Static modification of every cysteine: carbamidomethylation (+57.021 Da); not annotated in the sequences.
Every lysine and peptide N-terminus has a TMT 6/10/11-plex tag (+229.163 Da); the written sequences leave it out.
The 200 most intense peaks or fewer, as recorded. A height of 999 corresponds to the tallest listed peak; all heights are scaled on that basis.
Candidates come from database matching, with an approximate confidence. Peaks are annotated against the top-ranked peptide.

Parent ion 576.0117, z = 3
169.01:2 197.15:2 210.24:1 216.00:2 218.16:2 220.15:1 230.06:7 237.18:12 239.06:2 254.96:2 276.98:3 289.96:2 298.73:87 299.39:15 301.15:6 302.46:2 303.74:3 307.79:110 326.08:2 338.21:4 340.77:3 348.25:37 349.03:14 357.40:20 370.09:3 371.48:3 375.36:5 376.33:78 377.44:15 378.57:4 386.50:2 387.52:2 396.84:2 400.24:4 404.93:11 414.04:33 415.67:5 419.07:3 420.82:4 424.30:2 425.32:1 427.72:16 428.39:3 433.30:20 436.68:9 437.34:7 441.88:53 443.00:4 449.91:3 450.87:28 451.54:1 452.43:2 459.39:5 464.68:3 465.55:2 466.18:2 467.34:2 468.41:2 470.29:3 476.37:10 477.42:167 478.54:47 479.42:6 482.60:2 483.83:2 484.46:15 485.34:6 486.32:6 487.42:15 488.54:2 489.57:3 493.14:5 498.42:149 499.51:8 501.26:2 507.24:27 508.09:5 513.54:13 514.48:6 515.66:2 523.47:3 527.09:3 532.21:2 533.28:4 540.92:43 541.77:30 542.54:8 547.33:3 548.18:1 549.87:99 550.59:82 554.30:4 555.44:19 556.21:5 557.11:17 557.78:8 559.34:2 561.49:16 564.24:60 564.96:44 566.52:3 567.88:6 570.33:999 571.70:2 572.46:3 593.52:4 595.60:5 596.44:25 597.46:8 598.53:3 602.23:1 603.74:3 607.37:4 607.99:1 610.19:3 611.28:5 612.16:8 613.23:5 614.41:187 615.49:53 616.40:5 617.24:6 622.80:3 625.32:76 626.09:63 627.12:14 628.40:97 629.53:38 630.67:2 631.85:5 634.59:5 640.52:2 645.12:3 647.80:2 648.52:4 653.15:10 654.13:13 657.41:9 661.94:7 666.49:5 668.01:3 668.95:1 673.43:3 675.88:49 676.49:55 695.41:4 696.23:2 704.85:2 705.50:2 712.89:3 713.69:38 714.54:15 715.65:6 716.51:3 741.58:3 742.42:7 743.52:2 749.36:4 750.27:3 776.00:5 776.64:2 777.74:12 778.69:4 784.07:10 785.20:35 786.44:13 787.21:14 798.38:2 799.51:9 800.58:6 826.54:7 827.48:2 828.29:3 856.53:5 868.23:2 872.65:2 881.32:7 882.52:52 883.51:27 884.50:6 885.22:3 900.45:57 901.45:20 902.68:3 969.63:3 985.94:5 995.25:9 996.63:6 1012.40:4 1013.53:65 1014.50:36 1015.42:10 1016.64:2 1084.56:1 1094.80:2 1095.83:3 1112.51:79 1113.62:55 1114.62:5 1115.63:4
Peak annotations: 376.33 = y1 +K, 477.42 = y2 +T, 614.41 = y3 +H, 307.79 = y3 2+, 549.87 = y8 2+, 628.40 = b4, 900.45 = b7 +NGT, 450.87 = b7 2+, 1013.53 = b8 +L, 507.24 = b8 2+, 1112.51 = b9 +V, 625.32 = b10 2+ +H, 675.88 = b11 2+ +T, 596.44 = y3-H2O, 298.73 = y3-H2O 2+, 540.92 = y8-H2O 2+, 882.52 = b7-H2O, 441.88 = b7-H2O 2+, 498.42 = b8-H2O 2+, 570.33 = parent-H2O 3+, 377.44 = y1 iso1, 478.54 = y2 iso1, 597.46 = y3-H2O iso1, 615.49 = y3 iso1, 629.53 = b4 iso1, 901.45 = b7 iso1, 1014.50 = b8 iso1, 1113.62 = b9 iso1
Proposed sequence: ALVDNGTLVHTK
Confidence: 99%
Precursor error: -3.4 ppm
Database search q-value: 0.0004
Taxon: Sparus aurata
Residues whose order the peaks leave open: A1-D4, N5-T7

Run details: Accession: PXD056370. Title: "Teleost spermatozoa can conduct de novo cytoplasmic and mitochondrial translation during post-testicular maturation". The sample is from Sparus aurata. Enzymatic digestion was performed using trypsin. Method used for fragmentation: CID. Fragment tolerance: 0.5 m/z.